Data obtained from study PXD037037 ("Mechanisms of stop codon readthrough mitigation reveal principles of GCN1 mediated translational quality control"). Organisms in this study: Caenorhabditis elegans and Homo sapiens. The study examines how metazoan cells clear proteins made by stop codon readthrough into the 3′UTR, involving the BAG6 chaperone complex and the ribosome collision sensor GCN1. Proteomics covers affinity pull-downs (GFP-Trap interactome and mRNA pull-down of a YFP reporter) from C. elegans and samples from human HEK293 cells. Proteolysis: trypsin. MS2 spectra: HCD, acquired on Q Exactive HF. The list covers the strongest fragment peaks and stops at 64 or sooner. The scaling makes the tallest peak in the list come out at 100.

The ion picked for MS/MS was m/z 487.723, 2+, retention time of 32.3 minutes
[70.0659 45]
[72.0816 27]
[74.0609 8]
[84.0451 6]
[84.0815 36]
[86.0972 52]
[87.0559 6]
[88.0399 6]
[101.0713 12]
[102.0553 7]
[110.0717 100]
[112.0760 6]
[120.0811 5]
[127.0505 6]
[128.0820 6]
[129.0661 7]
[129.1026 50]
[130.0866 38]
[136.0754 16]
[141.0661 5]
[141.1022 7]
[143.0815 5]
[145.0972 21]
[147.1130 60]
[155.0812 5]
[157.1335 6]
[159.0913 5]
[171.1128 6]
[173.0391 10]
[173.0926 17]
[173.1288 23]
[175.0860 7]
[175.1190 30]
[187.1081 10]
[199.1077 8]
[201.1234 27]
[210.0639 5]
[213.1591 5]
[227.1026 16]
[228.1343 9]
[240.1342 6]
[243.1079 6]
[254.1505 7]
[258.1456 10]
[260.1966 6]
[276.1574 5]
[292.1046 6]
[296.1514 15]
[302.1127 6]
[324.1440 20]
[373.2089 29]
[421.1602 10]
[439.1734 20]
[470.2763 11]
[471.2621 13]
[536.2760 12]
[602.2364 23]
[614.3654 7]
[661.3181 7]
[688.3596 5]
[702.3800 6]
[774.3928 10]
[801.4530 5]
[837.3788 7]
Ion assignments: 70.0659: imm(P) | 84.0451: imm(E-H2O) | 84.0815: imm(K-NH3) | 88.0399: imm(D) | 102.0553: imm(E) | 110.0717: imm(H) | 129.1026: y1-H2O | 130.0866: y1-NH3 | 136.0754: imm(Y) | 147.1130: y1 | 159.0913: imm(W) | 199.1077: int PE-CO | 227.1026: int PE | 258.1456: y2-H2O | 276.1574: y2 | 296.1514: a2 | 302.1127: int WD | 324.1440: b2 | 373.2089: y3 | 421.1602: b3-H2O | 439.1734: b3 | 536.2760: y4 | 602.2364: b4 | 837.3788: y6
Peptide: HWDYPEK
Match confidence: almost certain, 99%
Other candidates: none found
PTMs: none | Molecular formula: C46H59N11O13 | Monoisotopic mass: 973.4294 Da | Matched intensity: 56% | Backbone bonds with an ion: 6 of 6 | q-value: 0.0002 | From protein: Probable N-acetylgalactosaminyltransferase 7 (gly-7, O61397) | Organism: Caenorhabditis elegans | Observed mass: 973.431 Da | Order not shown by the fragments: none